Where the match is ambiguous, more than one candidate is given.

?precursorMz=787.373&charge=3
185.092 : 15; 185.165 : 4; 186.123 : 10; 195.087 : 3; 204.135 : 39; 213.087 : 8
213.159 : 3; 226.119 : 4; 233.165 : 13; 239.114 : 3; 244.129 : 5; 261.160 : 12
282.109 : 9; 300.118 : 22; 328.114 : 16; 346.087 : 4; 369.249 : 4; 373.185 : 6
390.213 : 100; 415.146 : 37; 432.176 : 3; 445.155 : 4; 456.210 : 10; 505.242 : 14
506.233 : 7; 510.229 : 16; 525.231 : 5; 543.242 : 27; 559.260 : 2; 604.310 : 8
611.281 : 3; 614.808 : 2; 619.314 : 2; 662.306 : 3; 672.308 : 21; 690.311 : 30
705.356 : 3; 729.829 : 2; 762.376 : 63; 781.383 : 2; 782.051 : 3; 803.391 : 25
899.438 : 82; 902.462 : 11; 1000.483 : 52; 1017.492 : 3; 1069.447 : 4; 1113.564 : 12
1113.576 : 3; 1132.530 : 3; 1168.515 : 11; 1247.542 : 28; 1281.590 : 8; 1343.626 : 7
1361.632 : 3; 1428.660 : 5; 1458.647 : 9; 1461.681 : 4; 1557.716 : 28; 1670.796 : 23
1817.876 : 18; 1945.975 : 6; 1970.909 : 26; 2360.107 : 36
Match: SPDDKFIVDDDITHGTVDWGK
Reliability: 99%
Formula: C104H154N26O37
Monoisotopic mass: 2359.0968 Da
Share of listed intensity explained: 91%
Bond coverage: 18 of 20
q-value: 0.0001
Species: Nitrososphaera viennensis
Precursor neutral mass: 2359.097 Da
Annotation: 185.092 [b2], 185.165 [int. IV-CO], 186.123 [y2-H2O], 195.087 [int. HG], 204.135 [y2], 213.087 [int. PD], 213.159 [int. IV], 233.165 [int. FI-CO], 239.114 [int. TH], 244.129 [int. DK], 261.160 [int. FI], 282.109 [b3-H2O], 300.118 [b3], 328.114 [int. PDD], 346.087 [int. DDD], 373.185 [y3-NH3], 390.213 [y3], 415.146 [b4], 445.155 [int. VDDD], 456.210 [int. PDDK], 505.242 [y4], 525.231 [b5-H2O], 543.242 [b5], 604.310 [y5], 614.808 [y11²⁺], 672.308 [y12²⁺], 690.311 [b6], 705.356 [y6], 729.829 [y13²⁺], 762.376 [y7], 803.391 [b7], 899.438 [y8], 902.462 [b8], 1000.483 [y9], 1017.492 [b9], 1113.564 [y10], 1132.530 [b10], 1247.542 [b11], 1343.626 [y12], 1458.647 [y13], 1461.681 [b13], 1557.716 [y14], 1670.796 [y15], 1817.876 [y16], 1945.975 [y17], 1970.909 [b18], 2360.107 [parent]

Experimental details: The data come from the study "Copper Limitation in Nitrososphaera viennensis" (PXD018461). The specimen is from Nitrososphaera viennensis EN76. The sample: strain: EN76; material: cells; treatment: copper limitation (TETA chelator); time: 13 days; extract: TRIzol protein extract. Proteins were proteolysed with trypsin. The data come from Q Exactive Plus. The software merged each recognised isotope cluster into one peak at charge 1.